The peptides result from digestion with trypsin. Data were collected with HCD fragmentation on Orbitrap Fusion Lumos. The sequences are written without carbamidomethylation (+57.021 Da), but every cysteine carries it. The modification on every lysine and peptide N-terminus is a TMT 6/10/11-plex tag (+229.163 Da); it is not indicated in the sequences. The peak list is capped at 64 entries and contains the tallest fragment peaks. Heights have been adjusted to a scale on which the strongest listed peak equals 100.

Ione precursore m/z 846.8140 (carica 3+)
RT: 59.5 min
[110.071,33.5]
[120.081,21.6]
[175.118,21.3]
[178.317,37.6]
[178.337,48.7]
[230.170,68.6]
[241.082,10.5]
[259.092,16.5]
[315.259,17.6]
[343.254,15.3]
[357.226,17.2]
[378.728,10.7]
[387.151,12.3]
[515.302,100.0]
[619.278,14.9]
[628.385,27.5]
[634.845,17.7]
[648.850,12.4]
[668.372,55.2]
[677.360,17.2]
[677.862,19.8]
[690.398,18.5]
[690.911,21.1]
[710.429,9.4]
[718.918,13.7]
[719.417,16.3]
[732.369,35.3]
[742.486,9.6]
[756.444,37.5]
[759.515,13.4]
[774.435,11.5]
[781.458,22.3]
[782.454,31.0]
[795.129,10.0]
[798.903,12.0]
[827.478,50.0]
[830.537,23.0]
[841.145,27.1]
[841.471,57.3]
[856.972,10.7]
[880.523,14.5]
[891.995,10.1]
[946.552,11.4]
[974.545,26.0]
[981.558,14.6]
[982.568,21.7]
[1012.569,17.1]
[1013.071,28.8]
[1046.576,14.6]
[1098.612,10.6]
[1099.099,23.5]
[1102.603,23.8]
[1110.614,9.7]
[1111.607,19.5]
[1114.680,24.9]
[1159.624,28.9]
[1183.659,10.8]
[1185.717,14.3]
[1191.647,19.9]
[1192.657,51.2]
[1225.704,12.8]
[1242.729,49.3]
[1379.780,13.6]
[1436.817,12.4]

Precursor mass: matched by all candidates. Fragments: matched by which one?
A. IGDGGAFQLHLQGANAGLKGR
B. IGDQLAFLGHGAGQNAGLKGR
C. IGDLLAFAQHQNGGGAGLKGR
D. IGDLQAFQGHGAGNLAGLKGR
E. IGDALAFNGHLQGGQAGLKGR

D (IGDLQAFQGHGAGNLAGLKGR).

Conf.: 99%
Marked peaks:
110.071: immonium H
120.081: immonium F
175.118: y1
230.170: whole tag
315.259: a1
343.254: b1
515.302: b3
628.385: b4
648.850: b10(2+)
677.360: b11(2+)
677.862: b11(2+) isotope
690.398: y12(2+)
718.918: y13(2+)
719.417: y13(2+) isotope
732.369: b13-18(2+)
742.486: y5-17
756.444: b5
759.515: y5
774.435: y14-17(2+)
827.478: b6
830.537: y6
841.145: p-17(3+)
891.995: y16(2+)
946.552: a7
974.545: b7
1012.569: y18(2+)
1013.071: y18(2+) isotope
1098.612: y20(2+)
1102.603: b8
1114.680: y9
1159.624: b9
1185.717: y10
1225.704: y11-17
1242.729: y11
1379.780: y12
1436.817: y13